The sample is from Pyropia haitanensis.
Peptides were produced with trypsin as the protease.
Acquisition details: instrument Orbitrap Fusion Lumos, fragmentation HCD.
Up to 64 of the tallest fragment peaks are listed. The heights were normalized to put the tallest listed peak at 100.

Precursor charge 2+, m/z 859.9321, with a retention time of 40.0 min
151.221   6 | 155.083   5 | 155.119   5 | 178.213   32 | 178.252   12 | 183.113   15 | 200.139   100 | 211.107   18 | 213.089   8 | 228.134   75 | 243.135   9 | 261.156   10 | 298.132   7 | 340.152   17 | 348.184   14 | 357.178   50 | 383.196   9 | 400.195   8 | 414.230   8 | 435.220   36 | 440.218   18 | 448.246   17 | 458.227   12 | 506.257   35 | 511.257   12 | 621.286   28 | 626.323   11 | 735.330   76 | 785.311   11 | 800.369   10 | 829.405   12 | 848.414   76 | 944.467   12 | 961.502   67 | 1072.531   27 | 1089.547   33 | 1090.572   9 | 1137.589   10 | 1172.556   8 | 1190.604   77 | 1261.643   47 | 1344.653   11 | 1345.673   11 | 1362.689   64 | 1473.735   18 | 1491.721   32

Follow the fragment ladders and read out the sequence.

In neutral form, the 2+ precursor at m/z 859.9321 has a mass of 1717.850 Da.

The y series is read from the C-terminus and starts from water plus a proton (19.018):
y2 261.156: +242.138 = a mass that would fit E + L/I, or K + N
y3 348.184: +87.028 = S
y4 435.220: +87.036 = S
y5 506.257: +71.037 = A
y6 621.286: +115.029 = D
y7 735.330: +114.044 = N
y8 848.414: +113.084 = L/I
y9 961.502: +113.088 = L/I
y10 1089.547: +128.045 = Q
y11 1190.604: +101.057 = T
y12 1261.643: +71.039 = A
y13 1362.689: +101.046 = T
y14 1491.721: +129.032 = E
From the final y ion to the full peptide (MH+): 227.14 = a mass that would fit A + R, or L/I + N, or Q + V

b series, N-terminal end first, starting from the mass of a proton (1.007):
b2 228.134: +227.127 = a mass that would fit A + R, or L/I + N, or Q + V
b3 357.178: +129.044 = E
b4 458.227: +101.049 = T

So far the sequence reads <227.127>ETATQLLNDASS<242.138>, with masses in place of the unread parts. L is written for L/I.

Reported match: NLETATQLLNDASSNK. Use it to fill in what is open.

227.127 Da is NL, whose residues add up to 227.127.
242.138 Da is NK, whose residues add up to 242.138.
The peptide's calculated mass is 1717.848 Da.

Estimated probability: 0.99
Peak assignments:
  261.156 y2
  348.184 y3
  435.220 y4
  506.257 y5
  621.286 y6
  735.330 y7
  848.414 y8
  961.502 y9
  1089.547 y10
  1190.604 y11
  1261.643 y12
  1362.689 y13
  1491.721 y14
  228.134 b2
  357.178 b3
  458.227 b4
  944.467 y9-NH3
  1072.531 y10-NH3
  1345.673 y13-NH3
  1473.735 y14-H2O
  211.107 b2-NH3
  340.152 b3-NH3
  440.218 b4-H2O
  511.257 b5-H2O
  200.139 a2
  243.135 int(LE)